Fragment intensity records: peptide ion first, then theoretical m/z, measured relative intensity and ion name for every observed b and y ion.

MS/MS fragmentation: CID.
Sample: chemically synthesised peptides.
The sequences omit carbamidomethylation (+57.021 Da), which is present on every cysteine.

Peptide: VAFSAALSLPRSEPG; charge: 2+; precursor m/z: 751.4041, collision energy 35
302.1347 | 1 [y3+]; 318.1812 | 1 [b3+]; 378.2060 | 1 [y7++]; 389.1667 | 1 [y4+]; 405.2133 | 1 [b4+];
476.2504 | 3 [b5+]; 478.2640 | 1 [y9++]; 545.2678 | 3 [y5+]; 547.2875 | 8 [b6+]; 549.3011 | 1 [y11++];
557.3244 | 1 [b11++]; 592.8171 | 1 [y12++]; 642.3206 | 100 [y6+]; 660.3715 | 19 [b7+]; 665.3617 | 13 [b13++];
666.3513 | 3 [y13++]; 713.8881 | 4 [b14++]; 755.4046 | 1 [y7+]; 842.4366 | 81 [y8+]; 860.4876 | 22 [b9+];
955.5208 | 16 [y9+]; 957.5404 | 1 [b10+]; 1026.5579 | 11 [y10+]; 1097.5950 | 1 [y11+]; 1113.6415 | 2 [b11+];
1184.6270 | 2 [y12+]; 1200.6736 | 2 [b12+]; 1329.7162 | 58 [b13+]; 1331.6954 | 3 [y13+]

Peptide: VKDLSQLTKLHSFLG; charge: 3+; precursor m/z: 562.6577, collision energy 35
172.1024 | 1 [b3++]; 189.1234 | 8 [y2+]; 228.1707 | 10 [b2+]; 272.1605 | 2 [b5++]; 336.1898 | 5 [b6++];
336.1918 | 5 [y3+]; 337.1870 | 3 [y6++]; 343.1976 | 4 [b3+]; 392.7318 | 4 [b7++]; 401.2345 | 2 [y7++];
423.2238 | 4 [y4+]; 443.2556 | 14 [b8++]; 451.7584 | 9 [y8++]; 456.2816 | 7 [b4+]; 507.3031 | 3 [b9++];
508.3004 | 7 [y9++]; 543.3137 | 8 [b5+]; 572.3297 | 2 [y10++]; 615.8457 | 6 [y11++]; 632.3746 | 28 [b11++];
671.3723 | 15 [b6+]; 672.3877 | 20 [y12++]; 673.3668 | 10 [y6+]; 675.8906 | 22 [b12++]; 729.9012 | 100 [y13++];
749.4248 | 93 [b13++]; 784.4564 | 9 [b7+]; 793.9487 | 24 [y14++]; 801.4617 | 4 [y7+]; 805.9669 | 11 [b14++];
885.5040 | 18 [b8+]; 902.5094 | 8 [y8+]; 1013.5990 | 1 [b9+]; 1015.5935 | 2 [y9+]; 1126.6830 | 1 [b10+];
1143.6521 | 1 [y10+]; 1230.6841 | 1 [y11+]

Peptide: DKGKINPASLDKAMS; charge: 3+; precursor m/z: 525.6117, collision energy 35
215.1264 | 1 [b4++]; 237.0903 | 5 [y2+]; 244.1292 | 6 [b2+]; 276.1283 | 1 [y5++]; 301.1506 | 2 [b3+];
308.1275 | 1 [y3+]; 328.6899 | 1 [b6++]; 332.6703 | 3 [y6++]; 376.1864 | 3 [y7++]; 377.2163 | 3 [b7++];
411.7049 | 3 [y8++]; 412.7349 | 58 [b8++]; 429.2456 | 4 [b4+]; 436.2224 | 10 [y4+]; 456.2509 | 13 [b9++];
460.2313 | 29 [y9++]; 512.7929 | 4 [b10++]; 517.2527 | 96 [y10++]; 542.3297 | 4 [b5+]; 551.2494 | 21 [y5+];
570.3064 | 12 [b11++]; 573.7948 | 1 [y11++]; 634.3539 | 8 [b12++]; 656.3726 | 16 [b6+]; 664.3334 | 23 [y6+];
666.3530 | 48 [y13++]; 669.8724 | 20 [b13++]; 730.4005 | 1 [y14++]; 735.3927 | 80 [b14++]; 751.3655 | 100 [y7+];
753.4254 | 9 [b7+]; 822.4026 | 4 [y8+]; 824.4625 | 5 [b8+]; 911.4945 | 2 [b9+]; 919.4553 | 5 [y9+];
1024.5786 | 1 [b10+]; 1033.4983 | 1 [y10+]; 1139.6055 | 1 [b11+]; 1146.5823 | 1 [y11+]; 1267.7004 | 1 [b12+];
1338.7375 | 1 [b13+]

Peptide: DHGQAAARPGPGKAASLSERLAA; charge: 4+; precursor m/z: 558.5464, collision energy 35
161.0921 | 1 [y2+]; 253.0931 | 49 [b2+]; 255.1088 | 1 [b5++]; 269.8000 | 2 [b8+++]; 274.1761 | 2 [y3+];
280.1635 | 1 [y5++]; 290.6273 | 1 [b6++]; 302.1510 | 1 [b9+++]; 310.1146 | 6 [b3+]; 321.1581 | 1 [b10+++];
326.1459 | 1 [b7++]; 372.5162 | 3 [b12+++]; 380.2216 | 3 [y7++]; 391.8911 | 1 [y12+++]; 404.1964 | 18 [b8++];
415.2145 | 4 [b13+++]; 423.7376 | 7 [y8++]; 424.2420 | 8 [y13+++]; 430.2773 | 15 [y4+]; 438.1732 | 10 [b4+];
438.8936 | 13 [b14+++]; 443.2491 | 2 [y14+++]; 452.7228 | 6 [b9++]; 459.2562 | 6 [y9++]; 462.5726 | 20 [b15+++];
481.2336 | 10 [b10++]; 491.5833 | 10 [b16+++]; 494.7747 | 5 [y10++]; 509.2103 | 16 [b5+]; 527.6337 | 25 [y16+++];
529.2780 | 62 [b17+++]; 529.7599 | 62 [b11++]; 551.3128 | 13 [y17+++]; 558.2707 | 1 [b12++]; 558.2886 | 1 [b18+++];
559.3198 | 1 [y5+]; 574.9918 | 10 [y18+++]; 580.2474 | 8 [b6+]; 587.3329 | 3 [y12++]; 598.6709 | 22 [y19+++];
601.3029 | 9 [b19+++]; 622.3182 | 31 [b13++]; 635.8593 | 27 [y13++]; 641.3571 | 24 [y20+++]; 646.3519 | 100 [y6+];
651.2845 | 8 [b7+]; 653.3365 | 13 [b20+++]; 657.8367 | 22 [b14++]; 664.3701 | 11 [y14++]; 691.0312 | 10 [b21+++];
693.3553 | 6 [b15++]; 706.0505 | 6 [y22+++]; 712.8964 | 19 [y15++]; 714.7103 | 17 [b22+++]; 736.8713 | 10 [b16++];
759.4359 | 27 [y7+]; 793.4133 | 18 [b17++]; 807.3856 | 6 [b8+]; 826.4656 | 4 [y17++]; 846.4680 | 43 [y8+];
861.9841 | 6 [y18++]; 897.5027 | 13 [y19++]; 901.4506 | 2 [b19++]; 904.4384 | 1 [b9+]; 917.5051 | 18 [y9+];
961.4598 | 1 [b10+]; 961.5320 | 1 [y20++]; 979.5012 | 1 [b20++]; 988.5422 | 10 [y10+]; 1115.5341 | 1 [b12+];
1116.6372 | 1 [y11+]

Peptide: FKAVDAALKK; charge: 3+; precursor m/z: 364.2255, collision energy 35
138.1075 | 1 [y2++]; 147.1128 | 10 [y1+]; 174.1075 | 1 [b3++]; 194.6496 | 2 [y3++]; 223.6417 | 1 [b4++];
230.1681 | 9 [y4++]; 265.6867 | 74 [y5++]; 275.2078 | 4 [y2+]; 276.1707 | 14 [b2+]; 281.1552 | 3 [b5++];
316.6738 | 3 [b6++]; 323.2001 | 7 [y6++]; 347.2078 | 4 [b3+]; 352.1923 | 21 [b7++]; 372.7343 | 5 [y7++];
388.2918 | 21 [y3+]; 408.2529 | 100 [y8++]; 408.7343 | 100 [b8++]; 446.2762 | 4 [b4+]; 459.3289 | 18 [y4+];
472.3004 | 24 [y9++]; 472.7818 | 14 [b9++]; 530.3661 | 7 [y5+]; 561.3031 | 24 [b5+]; 632.3402 | 6 [b6+];
645.3930 | 12 [y6+]; 703.3774 | 2 [b7+]; 744.4614 | 1 [y7+]; 815.4985 | 1 [y8+]; 816.4614 | 2 [b8+]

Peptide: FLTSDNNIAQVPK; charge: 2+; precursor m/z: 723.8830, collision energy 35
244.1656 | 47 [y2+]; 261.1598 | 9 [b2+]; 343.2340 | 33 [y3+]; 362.2074 | 11 [b3+]; 449.2395 | 1 [b4+];
471.2926 | 15 [y4+]; 499.7669 | 1 [y9++]; 542.3297 | 57 [y5+]; 543.2829 | 9 [y10++]; 564.2664 | 13 [b5+];
593.8068 | 84 [y11++]; 650.3488 | 7 [y12++]; 655.4138 | 10 [y6+]; 678.3093 | 4 [b6+]; 769.4567 | 12 [y7+];
792.3522 | 2 [b7+]; 883.4996 | 30 [y8+]; 905.4363 | 17 [b8+]; 976.4734 | 9 [b9+]; 998.5266 | 27 [y9+];
1085.5586 | 43 [y10+]; 1104.5320 | 32 [b10+]; 1186.6062 | 94 [y11+]; 1203.6005 | 100 [b11+]; 1299.6903 | 1 [y12+];
1300.6532 | 2 [b12+]

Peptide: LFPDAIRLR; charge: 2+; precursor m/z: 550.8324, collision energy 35
175.1190 | 4 [y1+]; 261.1598 | 4 [b2+]; 279.1977 | 1 [y4++]; 288.2030 | 3 [y2+]; 314.7163 | 50 [y5++];
358.2125 | 1 [b3+]; 372.2298 | 2 [y6++]; 407.2345 | 1 [b7++]; 420.7561 | 100 [y7++]; 444.3041 | 2 [y3+];
473.2395 | 1 [b4+]; 494.2903 | 11 [y8++]; 544.2766 | 1 [b5+]; 557.3882 | 1 [y4+]; 628.4253 | 6 [y5+];
657.3607 | 1 [b6+]; 743.4523 | 2 [y6+]; 813.4617 | 3 [b7+]; 840.5050 | 17 [y7+]; 926.5458 | 6 [b8+];
987.5734 | 1 [y8+]

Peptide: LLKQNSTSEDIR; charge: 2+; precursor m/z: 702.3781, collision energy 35
227.1754 | 2 [b2+]; 288.2030 | 83 [y2+]; 355.2704 | 4 [b3+]; 393.2294 | 1 [b7++]; 403.2299 | 8 [y3+];
404.1958 | 1 [y7++]; 483.3289 | 19 [b4+]; 501.2667 | 4 [b9++]; 525.2465 | 3 [y9++]; 532.2725 | 3 [y4+];
558.7802 | 1 [b10++]; 589.2940 | 90 [y10++]; 597.3719 | 8 [b5+]; 615.3223 | 2 [b11++]; 619.3046 | 11 [y5+];
645.8361 | 22 [y11++]; 684.4039 | 75 [b6+]; 720.3522 | 12 [y6+]; 785.4516 | 3 [b7+]; 807.3843 | 21 [y7+];
872.4836 | 3 [b8+]; 921.4272 | 41 [y8+]; 1001.5262 | 5 [b9+]; 1049.4858 | 60 [y9+]; 1116.5531 | 100 [b10+];
1177.5808 | 10 [y10+]; 1229.6372 | 6 [b11+]; 1290.6648 | 1 [y11+]

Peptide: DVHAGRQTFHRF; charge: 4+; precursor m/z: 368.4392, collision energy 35
166.0863 | 1 [y1+]; 176.5844 | 1 [b3++]; 212.1030 | 1 [b4++]; 215.1026 | 2 [b2+]; 230.1268 | 2 [y3++];
236.4590 | 1 [y5+++]; 240.6137 | 1 [b5++]; 255.4648 | 1 [b7+++]; 279.1452 | 1 [y6+++]; 289.1473 | 1 [b8+++];
303.6610 | 1 [y4++]; 318.6642 | 1 [b6++]; 322.1874 | 2 [y2+]; 331.1789 | 3 [y7+++]; 350.1860 | 2 [y8+++];
352.1616 | 2 [b3+]; 354.1848 | 1 [y5++]; 373.8651 | 7 [y9+++]; 382.6935 | 1 [b7++]; 383.8564 | 1 [b10+++];
418.2141 | 1 [y6++]; 419.5514 | 100 [y10+++]; 423.1987 | 2 [b4+]; 433.2174 | 2 [b8++]; 452.5742 | 1 [y11+++];
459.2463 | 6 [y3+]; 480.2201 | 1 [b5+]; 496.2647 | 1 [y7++]; 506.7516 | 1 [b9++]; 524.7754 | 2 [y8++];
560.2939 | 5 [y9++]; 575.2811 | 1 [b10++]; 606.3147 | 1 [y4+]; 636.3212 | 1 [b6+]; 653.3316 | 1 [b11++];
678.3576 | 1 [y11++]; 707.3624 | 1 [y5+]; 764.3798 | 1 [b7+]; 835.4210 | 1 [y6+]; 865.4275 | 1 [b8+]